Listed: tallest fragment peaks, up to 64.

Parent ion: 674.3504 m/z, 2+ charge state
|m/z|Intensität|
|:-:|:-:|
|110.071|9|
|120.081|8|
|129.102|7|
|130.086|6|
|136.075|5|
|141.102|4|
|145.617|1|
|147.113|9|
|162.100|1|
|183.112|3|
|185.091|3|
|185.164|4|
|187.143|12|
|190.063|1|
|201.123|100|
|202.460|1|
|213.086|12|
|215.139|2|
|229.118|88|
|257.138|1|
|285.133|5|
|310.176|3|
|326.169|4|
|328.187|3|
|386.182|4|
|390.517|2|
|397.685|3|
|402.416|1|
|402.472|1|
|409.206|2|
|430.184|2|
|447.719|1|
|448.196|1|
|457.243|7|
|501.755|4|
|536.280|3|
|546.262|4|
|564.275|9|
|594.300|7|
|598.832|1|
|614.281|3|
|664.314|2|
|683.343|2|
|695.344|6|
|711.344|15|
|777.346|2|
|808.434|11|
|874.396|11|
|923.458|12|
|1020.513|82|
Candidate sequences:
1. DLVPDLTHFYK (99%)
Elemental formula: C64H94N14O18
Protein match: Succinate dehydrogenase [ubiquinone] iron-sulfur subunit, mitochondrial (DASC09_049150, A0AAV5QSM2)
Measured neutral mass: 1346.686 Da
Stretches of unproven order: D1-L2
Fragment ions: imm. H at 110.071, imm. F at 120.081, y1-H2O at 129.102, y1-NH3 at 130.086, imm. Y at 136.075, y1 at 147.113, PD-CO internal at 185.091, LT-CO internal at 187.143, a2 at 201.123, PD internal at 213.086, LT internal at 215.139, b2 at 229.118, HF-CO internal at 257.138, HF internal at 285.133, y2 at 310.176, PDL internal at 326.169, b3 at 328.187, THF internal at 386.182, HFY internal at 448.196, y3 at 457.243, y8-H2O^2 at 501.755, PDLTH internal at 564.275, y4 at 594.300, y5 at 695.344, PDLTHF internal at 711.344, y6 at 808.434, y7 at 923.458, y8 at 1020.513

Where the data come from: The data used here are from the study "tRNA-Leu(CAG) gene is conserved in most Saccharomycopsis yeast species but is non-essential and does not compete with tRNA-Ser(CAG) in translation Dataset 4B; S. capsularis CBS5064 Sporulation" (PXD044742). The sample comes from Saccharomycopsis capsularis. Conditions of this sample: strain: CBS 5064; material: cells; treatment: sporulation conditions; medium: YM agar; time: 24 days at 25 °C. Digestion of the proteins employed trypsin. The data come from Q Exactive. Note that fragments of known charge are reported as if singly charged.